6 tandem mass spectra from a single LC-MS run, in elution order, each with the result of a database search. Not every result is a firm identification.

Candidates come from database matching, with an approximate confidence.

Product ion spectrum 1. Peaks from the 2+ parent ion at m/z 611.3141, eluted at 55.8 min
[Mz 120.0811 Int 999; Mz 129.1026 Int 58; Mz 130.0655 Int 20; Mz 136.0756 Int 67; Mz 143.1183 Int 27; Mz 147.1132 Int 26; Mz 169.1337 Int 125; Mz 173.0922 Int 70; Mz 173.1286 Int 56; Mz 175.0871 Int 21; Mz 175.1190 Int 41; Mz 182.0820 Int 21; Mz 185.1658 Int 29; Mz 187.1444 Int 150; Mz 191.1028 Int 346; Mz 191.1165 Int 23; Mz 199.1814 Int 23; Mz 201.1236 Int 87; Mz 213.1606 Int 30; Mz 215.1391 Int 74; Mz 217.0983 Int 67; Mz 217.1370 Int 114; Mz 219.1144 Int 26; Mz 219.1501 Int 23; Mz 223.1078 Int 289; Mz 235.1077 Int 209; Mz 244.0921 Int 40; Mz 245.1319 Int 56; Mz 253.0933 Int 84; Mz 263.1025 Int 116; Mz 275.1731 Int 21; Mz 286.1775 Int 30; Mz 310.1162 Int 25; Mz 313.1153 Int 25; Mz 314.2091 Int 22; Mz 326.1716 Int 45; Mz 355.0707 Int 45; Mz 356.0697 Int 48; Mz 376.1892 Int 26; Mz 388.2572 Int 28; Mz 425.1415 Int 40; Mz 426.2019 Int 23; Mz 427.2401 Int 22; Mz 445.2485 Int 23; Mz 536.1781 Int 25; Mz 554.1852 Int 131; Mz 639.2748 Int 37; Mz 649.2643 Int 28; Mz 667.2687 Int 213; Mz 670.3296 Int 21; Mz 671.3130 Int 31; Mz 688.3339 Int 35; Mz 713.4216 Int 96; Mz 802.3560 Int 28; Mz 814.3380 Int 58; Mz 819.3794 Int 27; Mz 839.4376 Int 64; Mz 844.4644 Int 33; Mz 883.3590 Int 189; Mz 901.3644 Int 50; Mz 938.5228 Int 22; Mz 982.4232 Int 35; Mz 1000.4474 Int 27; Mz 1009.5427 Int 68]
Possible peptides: {"LMNESLMLVTA": 0.70}
Peak labels:
ion	m/z
y2	191.1028
b2	245.1319
b6	688.3339
b7	819.3794
y2-H2O	173.0922
b6-H2O	670.3296
b6-NH3	671.3130
b7-NH3	802.3560
a2	217.1370

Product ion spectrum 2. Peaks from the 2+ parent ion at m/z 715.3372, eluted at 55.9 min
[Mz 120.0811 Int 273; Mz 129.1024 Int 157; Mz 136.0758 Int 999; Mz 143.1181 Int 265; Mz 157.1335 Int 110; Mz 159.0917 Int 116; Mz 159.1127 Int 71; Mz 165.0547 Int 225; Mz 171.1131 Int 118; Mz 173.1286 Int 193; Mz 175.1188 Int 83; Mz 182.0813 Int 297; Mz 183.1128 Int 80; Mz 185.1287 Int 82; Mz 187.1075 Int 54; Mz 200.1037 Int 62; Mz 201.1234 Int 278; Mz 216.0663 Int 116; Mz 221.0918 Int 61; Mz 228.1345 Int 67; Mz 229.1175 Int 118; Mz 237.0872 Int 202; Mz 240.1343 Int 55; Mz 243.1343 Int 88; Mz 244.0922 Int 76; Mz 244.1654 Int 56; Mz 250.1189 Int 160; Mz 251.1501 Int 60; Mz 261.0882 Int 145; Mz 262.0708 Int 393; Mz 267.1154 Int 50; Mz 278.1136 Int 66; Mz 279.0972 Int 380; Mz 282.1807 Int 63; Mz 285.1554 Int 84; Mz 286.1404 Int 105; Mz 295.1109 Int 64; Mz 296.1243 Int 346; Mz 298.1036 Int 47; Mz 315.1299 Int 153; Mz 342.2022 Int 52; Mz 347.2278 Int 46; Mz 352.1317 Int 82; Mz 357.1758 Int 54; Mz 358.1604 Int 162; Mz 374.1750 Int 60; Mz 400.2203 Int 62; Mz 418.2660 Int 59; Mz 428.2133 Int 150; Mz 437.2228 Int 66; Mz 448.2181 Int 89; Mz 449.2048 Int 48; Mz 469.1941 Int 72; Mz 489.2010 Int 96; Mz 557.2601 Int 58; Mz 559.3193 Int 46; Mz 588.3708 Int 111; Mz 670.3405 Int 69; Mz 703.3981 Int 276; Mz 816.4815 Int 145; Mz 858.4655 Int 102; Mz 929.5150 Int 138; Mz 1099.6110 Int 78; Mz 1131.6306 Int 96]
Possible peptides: {"IAQDLEMYGINY": 0.90}
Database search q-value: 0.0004
From protein: Ezrin (Ezr, P26040)
Peak labels:
ion	m/z
y1	182.0813
y2	296.1243
b2	185.1287
b4	428.2133
b6	670.3405
y2-H2O	278.1136
y2-NH3	279.0972
y4-H2O	448.2181
y4-NH3	449.2048
a2	157.1335
a4	400.2203
int(GIN)	285.1554
int(AQD)	315.1299
int(MYG)	352.1317
int(QDL)	357.1758
int(DLE)	358.1604
int(LEM)	374.1750
int(DLEM)	489.2010
immonium Y	136.0758

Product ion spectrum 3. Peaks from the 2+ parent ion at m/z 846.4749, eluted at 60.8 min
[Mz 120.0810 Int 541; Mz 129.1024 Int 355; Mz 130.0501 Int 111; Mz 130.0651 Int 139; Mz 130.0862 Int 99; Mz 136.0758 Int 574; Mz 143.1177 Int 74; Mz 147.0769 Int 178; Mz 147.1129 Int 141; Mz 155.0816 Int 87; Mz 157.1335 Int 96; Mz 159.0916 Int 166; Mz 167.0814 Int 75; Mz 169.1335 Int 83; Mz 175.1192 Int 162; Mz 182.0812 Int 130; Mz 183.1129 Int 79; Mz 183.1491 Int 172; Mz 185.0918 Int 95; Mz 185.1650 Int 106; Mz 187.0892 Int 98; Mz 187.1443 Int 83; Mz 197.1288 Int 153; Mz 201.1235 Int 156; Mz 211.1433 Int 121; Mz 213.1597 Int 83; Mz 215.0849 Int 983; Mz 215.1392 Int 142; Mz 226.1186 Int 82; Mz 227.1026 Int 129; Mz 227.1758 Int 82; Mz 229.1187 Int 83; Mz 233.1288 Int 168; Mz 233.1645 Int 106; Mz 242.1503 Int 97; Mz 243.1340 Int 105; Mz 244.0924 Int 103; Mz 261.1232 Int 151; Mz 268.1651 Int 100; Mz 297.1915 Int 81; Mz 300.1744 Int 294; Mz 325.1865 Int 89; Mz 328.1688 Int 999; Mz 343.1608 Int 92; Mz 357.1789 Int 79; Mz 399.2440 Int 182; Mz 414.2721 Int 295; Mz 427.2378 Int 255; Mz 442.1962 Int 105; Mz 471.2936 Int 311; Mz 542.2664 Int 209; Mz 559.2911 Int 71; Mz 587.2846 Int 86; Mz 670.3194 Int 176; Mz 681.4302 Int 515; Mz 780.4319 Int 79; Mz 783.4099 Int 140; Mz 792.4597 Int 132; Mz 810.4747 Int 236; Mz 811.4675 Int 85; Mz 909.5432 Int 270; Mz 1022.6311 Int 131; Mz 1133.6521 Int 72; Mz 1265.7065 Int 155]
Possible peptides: {"[Delta:H(2)C(2)]-MGLVDQLVEPLGPGIK": 0.90}
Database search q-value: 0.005
From protein: Trifunctional enzyme subunit alpha, mitochondrial (Hadha, Q8BMS1)
Peak labels:
ion	m/z
y1	147.1129
y4	414.2721
y5	471.2936
y7	681.4302
y8	810.4747
y9	909.5432
y10	1022.6311
y12	1265.7065
b2	215.0849
b3	328.1688
b4	427.2378
b5	542.2664
b6	670.3194
b7	783.4099
y1-H2O	129.1024
y1-NH3	130.0862
y8-H2O	792.4597
y11-NH3	1133.6521
a2	187.0892
a3	300.1744
a4	399.2440
int(GP)	155.0816
int(PL-CO)	183.1491
int(LV-CO)	185.1650
int(VE-CO)	201.1235
int(PL)	211.1433
int(LV)	213.1597
int(EP)	227.1026
int(VE)	229.1187
int(QL)	242.1503
int(DQ)	244.0924
int(PLG)	268.1651
int(LGPG)	325.1865
int(VDQ)	343.1608
int(DQL)	357.1789

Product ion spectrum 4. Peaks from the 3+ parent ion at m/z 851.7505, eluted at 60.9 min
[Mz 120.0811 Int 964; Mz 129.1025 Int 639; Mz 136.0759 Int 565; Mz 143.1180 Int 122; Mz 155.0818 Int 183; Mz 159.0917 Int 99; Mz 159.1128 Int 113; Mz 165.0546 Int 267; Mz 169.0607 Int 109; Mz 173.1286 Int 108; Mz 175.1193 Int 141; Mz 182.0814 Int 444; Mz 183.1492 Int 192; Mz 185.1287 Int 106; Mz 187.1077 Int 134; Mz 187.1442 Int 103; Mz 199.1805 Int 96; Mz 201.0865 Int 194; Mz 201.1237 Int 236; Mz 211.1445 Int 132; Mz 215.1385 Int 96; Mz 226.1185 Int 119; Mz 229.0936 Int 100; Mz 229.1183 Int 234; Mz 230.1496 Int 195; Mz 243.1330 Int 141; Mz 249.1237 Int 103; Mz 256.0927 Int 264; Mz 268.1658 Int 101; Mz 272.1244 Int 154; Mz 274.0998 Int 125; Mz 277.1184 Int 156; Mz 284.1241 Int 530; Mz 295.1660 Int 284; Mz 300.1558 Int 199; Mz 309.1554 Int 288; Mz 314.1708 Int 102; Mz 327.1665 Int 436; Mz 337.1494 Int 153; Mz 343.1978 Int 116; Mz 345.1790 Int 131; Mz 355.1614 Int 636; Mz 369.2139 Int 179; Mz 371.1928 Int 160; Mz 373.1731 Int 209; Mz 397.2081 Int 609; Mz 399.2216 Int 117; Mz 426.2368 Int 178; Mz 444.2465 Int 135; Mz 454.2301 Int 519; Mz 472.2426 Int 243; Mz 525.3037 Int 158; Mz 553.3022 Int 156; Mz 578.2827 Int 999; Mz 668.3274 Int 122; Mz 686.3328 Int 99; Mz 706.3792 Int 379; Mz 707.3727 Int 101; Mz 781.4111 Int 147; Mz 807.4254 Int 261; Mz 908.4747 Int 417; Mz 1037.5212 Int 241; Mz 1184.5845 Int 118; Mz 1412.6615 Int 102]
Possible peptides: {"EGSVVVDLAAEAGGNFETTKPGELY": 0.99}
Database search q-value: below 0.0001
From protein: NAD(P) transhydrogenase, mitochondrial (Nnt, Q61941)
Peak labels:
ion	m/z
y1	182.0814
y2	295.1660
y5	578.2827
y6	706.3792
y7	807.4254
y8	908.4747
y9	1037.5212
y10	1184.5845
y13	1412.6615
b3	274.0998
b4	373.1731
b5	472.2426
b7	686.3328
y6-NH3²⁺	345.1790
b2-H2O	169.0607
b3-H2O	256.0927
b4-H2O	355.1614
b5-H2O	454.2301
b6-H2O	553.3022
b7-H2O	668.3274
b8-H2O	781.4111
a5	444.2465
int(PG)	155.0818
int(SV-CO)	159.1128
int(LA)	185.1287
int(SV)	187.1077
int(AE)	201.0865
int(DL-CO)	201.1237
int(EL-CO)	215.1385
int(GGN)	229.0936
int(DL)	229.1183
int(TK)	230.1496
int(EL)	243.1330
int(FE-CO)	249.1237
int(AAE)	272.1244
int(FE)	277.1184
int(PGE)	284.1241
int(DLA)	300.1558
int(VVD)	314.1708
int(GSVV)	343.1978
int(DLAA)	371.1928
int(PGEL)	397.2081
int(VDLA)	399.2216
immonium F	120.0811
immonium Y	136.0759

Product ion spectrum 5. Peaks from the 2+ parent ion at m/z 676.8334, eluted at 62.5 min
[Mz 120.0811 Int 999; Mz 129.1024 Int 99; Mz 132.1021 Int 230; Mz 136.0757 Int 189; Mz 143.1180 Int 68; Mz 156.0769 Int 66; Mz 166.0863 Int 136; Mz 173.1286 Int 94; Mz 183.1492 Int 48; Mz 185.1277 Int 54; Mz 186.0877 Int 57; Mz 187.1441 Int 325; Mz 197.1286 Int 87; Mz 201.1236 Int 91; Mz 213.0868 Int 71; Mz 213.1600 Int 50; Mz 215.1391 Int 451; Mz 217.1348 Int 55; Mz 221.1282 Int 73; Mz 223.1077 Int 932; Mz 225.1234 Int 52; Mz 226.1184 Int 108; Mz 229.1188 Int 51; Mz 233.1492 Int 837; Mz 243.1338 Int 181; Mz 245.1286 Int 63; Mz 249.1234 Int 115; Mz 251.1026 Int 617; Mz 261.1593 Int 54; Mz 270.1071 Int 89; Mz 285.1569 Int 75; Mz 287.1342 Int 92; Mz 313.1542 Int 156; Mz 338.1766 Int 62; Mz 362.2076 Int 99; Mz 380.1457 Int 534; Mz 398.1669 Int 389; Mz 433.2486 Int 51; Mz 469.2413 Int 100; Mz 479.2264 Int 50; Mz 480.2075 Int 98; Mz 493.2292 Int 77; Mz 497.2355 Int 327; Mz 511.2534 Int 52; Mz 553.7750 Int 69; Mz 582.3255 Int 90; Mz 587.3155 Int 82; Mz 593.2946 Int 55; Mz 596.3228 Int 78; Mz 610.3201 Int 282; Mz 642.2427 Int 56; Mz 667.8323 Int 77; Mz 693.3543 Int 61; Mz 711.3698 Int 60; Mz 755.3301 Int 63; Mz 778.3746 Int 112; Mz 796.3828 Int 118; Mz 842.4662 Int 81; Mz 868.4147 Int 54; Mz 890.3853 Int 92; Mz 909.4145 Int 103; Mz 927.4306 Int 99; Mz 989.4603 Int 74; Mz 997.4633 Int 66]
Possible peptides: {"TVHLDETMLFF": 0.85}
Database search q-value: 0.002
From protein: Trimethyllysine dioxygenase, mitochondrial (Tmlhe, Q91ZE0)
Peak labels:
ion	m/z
y1	166.0863
y2	313.1542
b2	201.1236
b7	796.3828
b8	927.4306
y8-H2O	997.4633
b7-H2O	778.3746
b8-H2O	909.4145
a2	173.1286
prec-H2O²⁺	667.8323
immonium F	120.0811

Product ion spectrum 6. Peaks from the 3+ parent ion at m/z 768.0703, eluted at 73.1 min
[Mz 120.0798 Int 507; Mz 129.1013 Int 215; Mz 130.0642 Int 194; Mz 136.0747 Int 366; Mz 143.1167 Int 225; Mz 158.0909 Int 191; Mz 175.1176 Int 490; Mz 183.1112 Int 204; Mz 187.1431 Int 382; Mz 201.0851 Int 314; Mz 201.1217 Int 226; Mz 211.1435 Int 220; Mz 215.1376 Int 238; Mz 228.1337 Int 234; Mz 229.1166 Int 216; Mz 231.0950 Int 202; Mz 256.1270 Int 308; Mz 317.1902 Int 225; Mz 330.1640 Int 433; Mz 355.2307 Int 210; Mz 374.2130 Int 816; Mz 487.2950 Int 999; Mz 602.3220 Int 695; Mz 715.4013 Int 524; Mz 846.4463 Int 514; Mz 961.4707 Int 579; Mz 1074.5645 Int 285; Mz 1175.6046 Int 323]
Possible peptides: {"SSVQLLAEEAVTLDMLDLGAAR": 0.90}
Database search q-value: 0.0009
From protein: ATP synthase F(1) complex subunit delta, mitochondrial (Atp5f1d, Q9D3D9)
Peak labels:
ion	m/z
y1	175.1176
y3	317.1902
y4	374.2130
y5	487.2950
y6	602.3220
y7	715.4013
y8	846.4463
y9	961.4707
y10	1074.5645
y11	1175.6046
y1-NH3	158.0909
b3-H2O	256.1270
int(VT-H2O)	183.1112
int(TL-CO)	187.1431
int(AE)	201.0851
int(VT)	201.1217
int(TL)	215.1376
int(VQ)	228.1337
int(LD)	229.1166
int(TLD)	330.1640
int(QLL)	355.2307

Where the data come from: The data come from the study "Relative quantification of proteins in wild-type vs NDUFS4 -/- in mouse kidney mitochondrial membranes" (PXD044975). organism=Mus musculus. Kidney mitochondrial membranes (20 µg) digested with trypsin in 0.5% deoxycholate for 48 h; deoxycholate removed by ethyl acetate extraction; nano C18 reverse-phase LC, 84 min gradient; Q Exactive Plus, HCD top-10 DDA, label-free. Conditions of this sample: material: kidney mitochondrial membranes; genotype: Ndufs4 knockout (-/-); health: Leigh syndrome model; time: age 4-5 weeks. Digested with trypsin. Peptides were fragmented with HCD.